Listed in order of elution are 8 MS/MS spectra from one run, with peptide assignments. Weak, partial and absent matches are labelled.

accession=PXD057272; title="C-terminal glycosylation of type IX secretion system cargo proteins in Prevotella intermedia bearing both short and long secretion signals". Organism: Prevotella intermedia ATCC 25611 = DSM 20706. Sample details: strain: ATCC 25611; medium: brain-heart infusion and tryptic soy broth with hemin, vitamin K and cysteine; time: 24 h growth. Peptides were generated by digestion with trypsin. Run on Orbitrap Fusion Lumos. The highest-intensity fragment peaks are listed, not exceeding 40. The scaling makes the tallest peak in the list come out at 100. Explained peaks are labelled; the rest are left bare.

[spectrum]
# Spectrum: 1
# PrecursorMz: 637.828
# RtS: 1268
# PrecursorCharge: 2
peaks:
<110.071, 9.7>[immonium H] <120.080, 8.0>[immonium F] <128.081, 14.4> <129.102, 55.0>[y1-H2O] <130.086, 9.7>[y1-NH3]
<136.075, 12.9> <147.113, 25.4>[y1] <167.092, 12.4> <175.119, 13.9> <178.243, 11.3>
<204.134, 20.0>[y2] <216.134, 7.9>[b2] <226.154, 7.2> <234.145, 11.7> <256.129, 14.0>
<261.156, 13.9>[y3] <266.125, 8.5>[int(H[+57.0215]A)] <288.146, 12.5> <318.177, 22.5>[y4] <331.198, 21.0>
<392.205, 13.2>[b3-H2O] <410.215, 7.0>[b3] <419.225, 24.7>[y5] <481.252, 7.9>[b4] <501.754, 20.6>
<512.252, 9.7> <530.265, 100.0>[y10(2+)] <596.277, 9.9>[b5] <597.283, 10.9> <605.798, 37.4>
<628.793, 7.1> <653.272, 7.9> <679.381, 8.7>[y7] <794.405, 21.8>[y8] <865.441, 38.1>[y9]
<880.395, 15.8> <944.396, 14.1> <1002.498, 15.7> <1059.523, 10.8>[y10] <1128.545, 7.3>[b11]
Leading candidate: SKH[+57.0215]ADFLTGGGK
Probability correct: 60%
Competing matches: SK[+57.0215]HADFLTGGGK, probability 10%
These differ only in where the modification sits.

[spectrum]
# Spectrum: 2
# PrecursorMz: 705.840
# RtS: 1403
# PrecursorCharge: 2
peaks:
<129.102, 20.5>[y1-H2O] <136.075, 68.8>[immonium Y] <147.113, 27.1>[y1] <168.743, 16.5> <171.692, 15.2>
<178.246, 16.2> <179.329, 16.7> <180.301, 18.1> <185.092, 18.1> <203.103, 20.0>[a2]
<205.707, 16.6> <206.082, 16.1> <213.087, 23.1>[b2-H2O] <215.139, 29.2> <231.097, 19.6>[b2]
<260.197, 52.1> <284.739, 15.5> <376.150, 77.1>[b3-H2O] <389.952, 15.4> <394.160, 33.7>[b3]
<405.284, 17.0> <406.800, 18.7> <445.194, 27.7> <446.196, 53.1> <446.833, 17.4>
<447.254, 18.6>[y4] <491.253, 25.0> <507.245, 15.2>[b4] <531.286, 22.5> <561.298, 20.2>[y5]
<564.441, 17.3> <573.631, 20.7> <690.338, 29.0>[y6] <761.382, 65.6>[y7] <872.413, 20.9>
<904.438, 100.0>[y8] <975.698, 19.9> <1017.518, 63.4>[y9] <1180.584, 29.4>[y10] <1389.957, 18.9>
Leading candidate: ETYLE[+14.0157]AENGKDK
Probability correct: 90%
Competing matches: -

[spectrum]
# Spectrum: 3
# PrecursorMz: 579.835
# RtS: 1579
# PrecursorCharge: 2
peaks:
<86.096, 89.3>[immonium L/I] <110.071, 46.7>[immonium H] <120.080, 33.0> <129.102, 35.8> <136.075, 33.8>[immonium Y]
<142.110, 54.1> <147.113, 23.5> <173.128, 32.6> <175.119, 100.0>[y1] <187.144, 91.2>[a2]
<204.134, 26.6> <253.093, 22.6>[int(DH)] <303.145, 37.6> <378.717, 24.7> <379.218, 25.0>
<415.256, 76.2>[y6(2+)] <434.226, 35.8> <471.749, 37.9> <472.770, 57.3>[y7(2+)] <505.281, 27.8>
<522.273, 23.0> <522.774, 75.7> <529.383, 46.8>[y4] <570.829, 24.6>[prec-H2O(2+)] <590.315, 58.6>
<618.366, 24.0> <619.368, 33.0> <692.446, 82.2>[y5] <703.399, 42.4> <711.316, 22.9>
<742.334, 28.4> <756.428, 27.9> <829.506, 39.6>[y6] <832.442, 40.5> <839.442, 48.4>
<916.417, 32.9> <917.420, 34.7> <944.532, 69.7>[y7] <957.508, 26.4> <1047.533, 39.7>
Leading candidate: TLDHYLVK[+14.0157]R
Probability correct: 85%
Competing matches: -

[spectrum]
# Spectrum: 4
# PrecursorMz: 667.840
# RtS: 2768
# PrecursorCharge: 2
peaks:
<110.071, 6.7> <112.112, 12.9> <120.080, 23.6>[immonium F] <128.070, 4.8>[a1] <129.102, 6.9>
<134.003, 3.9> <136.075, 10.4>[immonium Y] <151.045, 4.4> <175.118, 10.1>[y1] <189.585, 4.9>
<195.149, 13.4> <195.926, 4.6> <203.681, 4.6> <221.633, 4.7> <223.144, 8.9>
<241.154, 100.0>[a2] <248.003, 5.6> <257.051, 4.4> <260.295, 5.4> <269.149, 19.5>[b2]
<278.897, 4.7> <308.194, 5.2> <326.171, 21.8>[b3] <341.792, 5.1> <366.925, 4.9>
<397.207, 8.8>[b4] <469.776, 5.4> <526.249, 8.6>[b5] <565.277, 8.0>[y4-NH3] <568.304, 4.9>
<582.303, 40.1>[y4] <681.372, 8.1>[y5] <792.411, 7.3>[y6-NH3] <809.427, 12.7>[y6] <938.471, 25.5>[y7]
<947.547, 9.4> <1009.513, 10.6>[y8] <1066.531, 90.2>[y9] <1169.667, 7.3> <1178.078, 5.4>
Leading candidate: [+26.0157]-EIGAEQVPYFR
Probability correct: 90%
Competing matches: -

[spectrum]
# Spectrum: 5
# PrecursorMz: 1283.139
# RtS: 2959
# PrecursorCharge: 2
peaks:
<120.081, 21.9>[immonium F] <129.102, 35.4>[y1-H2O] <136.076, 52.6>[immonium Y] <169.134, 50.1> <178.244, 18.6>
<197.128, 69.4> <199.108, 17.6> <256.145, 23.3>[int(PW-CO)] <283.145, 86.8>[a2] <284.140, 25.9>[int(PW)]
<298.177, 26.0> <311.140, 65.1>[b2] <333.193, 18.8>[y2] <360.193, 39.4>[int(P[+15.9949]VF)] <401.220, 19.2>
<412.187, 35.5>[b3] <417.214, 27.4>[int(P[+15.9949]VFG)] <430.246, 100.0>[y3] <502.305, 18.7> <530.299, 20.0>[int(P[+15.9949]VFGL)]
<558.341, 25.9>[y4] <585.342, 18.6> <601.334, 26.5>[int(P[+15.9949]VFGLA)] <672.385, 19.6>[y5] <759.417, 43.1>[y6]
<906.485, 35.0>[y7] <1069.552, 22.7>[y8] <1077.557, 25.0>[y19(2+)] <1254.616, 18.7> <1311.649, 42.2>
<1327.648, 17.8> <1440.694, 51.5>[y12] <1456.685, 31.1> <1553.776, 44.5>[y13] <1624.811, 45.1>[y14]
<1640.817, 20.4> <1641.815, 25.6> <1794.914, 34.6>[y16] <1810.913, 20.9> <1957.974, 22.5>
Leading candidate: YFTP[+15.9949]VFGLAIEGNAYFSNKPWK
Probability correct: 45%
Competing matches: -

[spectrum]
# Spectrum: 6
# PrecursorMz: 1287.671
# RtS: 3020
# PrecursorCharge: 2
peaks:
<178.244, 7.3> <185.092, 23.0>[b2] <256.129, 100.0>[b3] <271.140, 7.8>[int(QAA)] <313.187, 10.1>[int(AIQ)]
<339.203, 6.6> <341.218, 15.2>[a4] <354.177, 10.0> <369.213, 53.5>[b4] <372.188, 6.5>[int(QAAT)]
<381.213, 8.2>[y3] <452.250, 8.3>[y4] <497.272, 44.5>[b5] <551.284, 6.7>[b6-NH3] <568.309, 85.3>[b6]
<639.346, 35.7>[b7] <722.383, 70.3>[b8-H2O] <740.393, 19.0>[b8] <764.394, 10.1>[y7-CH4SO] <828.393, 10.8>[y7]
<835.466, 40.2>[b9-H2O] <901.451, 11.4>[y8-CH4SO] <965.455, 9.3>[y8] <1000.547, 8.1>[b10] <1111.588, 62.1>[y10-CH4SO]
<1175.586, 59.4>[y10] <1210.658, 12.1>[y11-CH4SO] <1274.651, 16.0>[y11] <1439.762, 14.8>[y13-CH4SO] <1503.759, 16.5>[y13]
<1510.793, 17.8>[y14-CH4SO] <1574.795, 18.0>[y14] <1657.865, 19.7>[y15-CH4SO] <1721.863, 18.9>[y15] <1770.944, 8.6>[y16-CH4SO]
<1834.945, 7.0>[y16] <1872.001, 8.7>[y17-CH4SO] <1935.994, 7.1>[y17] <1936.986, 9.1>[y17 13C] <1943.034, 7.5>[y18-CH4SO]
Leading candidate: [+26.0157]-SAAIQAATLFATQVPLHTM[+15.9949]QASFK
Probability correct: 90%
Competing matches: -

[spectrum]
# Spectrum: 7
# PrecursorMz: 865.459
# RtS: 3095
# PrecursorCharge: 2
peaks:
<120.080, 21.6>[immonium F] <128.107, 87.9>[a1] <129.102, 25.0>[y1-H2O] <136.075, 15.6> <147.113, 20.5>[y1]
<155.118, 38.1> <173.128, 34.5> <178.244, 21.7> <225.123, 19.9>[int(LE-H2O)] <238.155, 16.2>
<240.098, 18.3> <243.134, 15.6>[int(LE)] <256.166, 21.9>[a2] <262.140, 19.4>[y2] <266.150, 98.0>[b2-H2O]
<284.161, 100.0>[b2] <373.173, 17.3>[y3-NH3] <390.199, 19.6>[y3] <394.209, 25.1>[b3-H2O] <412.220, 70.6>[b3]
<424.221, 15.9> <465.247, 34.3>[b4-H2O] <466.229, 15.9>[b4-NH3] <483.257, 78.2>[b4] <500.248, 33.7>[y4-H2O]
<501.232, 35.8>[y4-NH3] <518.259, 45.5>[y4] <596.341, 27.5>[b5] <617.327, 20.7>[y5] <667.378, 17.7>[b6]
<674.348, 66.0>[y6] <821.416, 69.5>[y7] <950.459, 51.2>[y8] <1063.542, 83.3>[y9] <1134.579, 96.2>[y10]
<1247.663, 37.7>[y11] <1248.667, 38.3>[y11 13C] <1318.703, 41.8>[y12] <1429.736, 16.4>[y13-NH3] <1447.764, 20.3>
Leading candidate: [+42.0106]-LQQALALEFGVQQDK
Probability correct: 65%
Competing matches: -

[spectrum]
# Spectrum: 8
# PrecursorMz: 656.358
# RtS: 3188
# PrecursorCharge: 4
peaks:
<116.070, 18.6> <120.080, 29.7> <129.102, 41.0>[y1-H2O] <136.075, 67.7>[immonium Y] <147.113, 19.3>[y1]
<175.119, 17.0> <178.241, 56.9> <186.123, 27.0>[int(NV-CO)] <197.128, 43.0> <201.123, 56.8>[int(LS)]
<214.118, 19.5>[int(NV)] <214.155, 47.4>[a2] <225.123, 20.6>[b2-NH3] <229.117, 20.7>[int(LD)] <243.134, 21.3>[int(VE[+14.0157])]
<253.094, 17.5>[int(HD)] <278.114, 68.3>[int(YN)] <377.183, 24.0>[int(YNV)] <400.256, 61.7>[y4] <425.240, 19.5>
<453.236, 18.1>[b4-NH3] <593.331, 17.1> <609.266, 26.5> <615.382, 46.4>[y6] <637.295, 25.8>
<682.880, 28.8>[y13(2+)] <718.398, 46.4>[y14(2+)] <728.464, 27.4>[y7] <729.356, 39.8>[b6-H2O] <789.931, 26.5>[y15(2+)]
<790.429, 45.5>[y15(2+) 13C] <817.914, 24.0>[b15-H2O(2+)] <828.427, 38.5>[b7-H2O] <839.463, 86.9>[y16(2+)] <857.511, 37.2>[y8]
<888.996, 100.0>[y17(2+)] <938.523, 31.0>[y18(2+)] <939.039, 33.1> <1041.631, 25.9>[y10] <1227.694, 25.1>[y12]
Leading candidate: QLDIYNVVVE[+14.0157]AHDAALELSKPGVK
Probability correct: 90%
Competing matches: -